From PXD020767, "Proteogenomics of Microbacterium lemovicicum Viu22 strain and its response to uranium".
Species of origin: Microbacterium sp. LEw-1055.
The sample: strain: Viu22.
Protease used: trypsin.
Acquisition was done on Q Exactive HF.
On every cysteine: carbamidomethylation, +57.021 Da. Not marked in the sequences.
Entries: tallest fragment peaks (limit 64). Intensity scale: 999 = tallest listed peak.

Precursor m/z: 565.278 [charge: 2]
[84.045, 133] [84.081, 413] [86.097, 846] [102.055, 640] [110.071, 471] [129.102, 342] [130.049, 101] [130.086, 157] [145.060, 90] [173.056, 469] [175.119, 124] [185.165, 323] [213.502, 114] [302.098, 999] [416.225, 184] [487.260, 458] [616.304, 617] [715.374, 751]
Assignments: 175.119 -> y1 | 416.225 -> y4 | 487.260 -> y5 | 616.304 -> y6 | 715.374 -> y7 | 173.056 -> b2 | 302.098 -> b3 | 145.060 -> a2 | 84.045 -> E-H2O immonium | 86.097 -> L/I immonium | 102.055 -> E immonium
Peptide: DGEIVEAGPSR [secure, 99%]
Calculated monoisotopic mass: 1128.5411 Da; Precursor neutral mass: 1128.541 Da; Stretches of unproven order: D1-G2, G8-S10